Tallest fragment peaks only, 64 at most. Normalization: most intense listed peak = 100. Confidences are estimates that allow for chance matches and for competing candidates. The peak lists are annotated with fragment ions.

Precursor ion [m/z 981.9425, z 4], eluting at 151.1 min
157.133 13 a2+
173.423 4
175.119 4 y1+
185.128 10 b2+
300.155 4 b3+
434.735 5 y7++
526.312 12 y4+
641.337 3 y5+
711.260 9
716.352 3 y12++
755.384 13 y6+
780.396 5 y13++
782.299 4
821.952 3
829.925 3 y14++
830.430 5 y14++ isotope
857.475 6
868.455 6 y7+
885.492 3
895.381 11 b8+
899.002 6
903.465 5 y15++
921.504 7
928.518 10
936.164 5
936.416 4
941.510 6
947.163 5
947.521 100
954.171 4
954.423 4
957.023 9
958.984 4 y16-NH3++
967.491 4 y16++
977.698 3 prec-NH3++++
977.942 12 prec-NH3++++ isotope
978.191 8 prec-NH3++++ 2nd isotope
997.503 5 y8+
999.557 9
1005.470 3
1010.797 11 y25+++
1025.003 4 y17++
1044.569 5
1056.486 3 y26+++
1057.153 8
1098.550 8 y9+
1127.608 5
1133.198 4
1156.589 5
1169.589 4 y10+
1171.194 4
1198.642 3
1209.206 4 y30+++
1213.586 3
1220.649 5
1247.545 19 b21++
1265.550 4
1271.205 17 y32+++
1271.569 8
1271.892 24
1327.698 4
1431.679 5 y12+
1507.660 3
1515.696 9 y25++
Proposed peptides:
- LADDDDLHPYDTEDNFDQFVKDFATEINDHTIR (prob. 99%)
PTMs: none | Theoretical neutral mass: 3923.7398 Da | Source protein: Cell wall-binding repeat protein (CLOSTASPAR_06705, C0DBP8) | Taxon: [Clostridium] asparagiforme | Observed mass: 3923.741 Da | Order taken from the database: D4-L7, P9-F16, D22-F23, H30-I32

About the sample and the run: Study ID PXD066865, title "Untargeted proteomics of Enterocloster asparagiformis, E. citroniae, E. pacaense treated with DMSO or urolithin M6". Protein digestion was performed with trypsin. Which instrument? Orbitrap Fusion.